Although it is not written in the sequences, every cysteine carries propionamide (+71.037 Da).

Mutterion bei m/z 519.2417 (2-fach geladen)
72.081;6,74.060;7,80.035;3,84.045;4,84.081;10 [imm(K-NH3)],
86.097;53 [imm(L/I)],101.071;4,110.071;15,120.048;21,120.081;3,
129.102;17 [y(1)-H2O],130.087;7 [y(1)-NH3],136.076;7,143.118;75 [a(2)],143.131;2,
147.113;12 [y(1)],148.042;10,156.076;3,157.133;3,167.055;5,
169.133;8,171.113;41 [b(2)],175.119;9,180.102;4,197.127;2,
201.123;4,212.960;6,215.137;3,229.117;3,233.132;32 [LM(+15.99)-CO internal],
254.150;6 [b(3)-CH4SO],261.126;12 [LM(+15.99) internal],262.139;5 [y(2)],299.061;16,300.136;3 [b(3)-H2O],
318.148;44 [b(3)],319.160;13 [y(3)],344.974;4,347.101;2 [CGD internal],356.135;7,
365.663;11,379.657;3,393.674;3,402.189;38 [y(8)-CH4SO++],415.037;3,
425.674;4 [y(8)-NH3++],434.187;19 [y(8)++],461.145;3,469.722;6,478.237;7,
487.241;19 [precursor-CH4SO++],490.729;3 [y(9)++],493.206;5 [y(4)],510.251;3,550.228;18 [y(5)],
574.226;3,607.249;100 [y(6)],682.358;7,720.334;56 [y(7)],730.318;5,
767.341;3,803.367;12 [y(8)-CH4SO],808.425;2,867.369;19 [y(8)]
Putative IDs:
1) GLM(+15.99)LGGCGDK | 99%
PTMs: oxidation on M3; Error: +0.7 ppm; Explained intensity: 74%; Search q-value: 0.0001; Source protein: 4-aminobutyrate aminotransferase, mitochondrial (ABAT, F1MFB7); Residues: 472-481

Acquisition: Sample source (organism): Bos taurus. Recorded for this sample: strain: German Holstein; material: kidney cortex and medulla; medium: total mixed ration, 15% crude protein. Protease for the digest: trypsin. The data come from Q Exactive HF.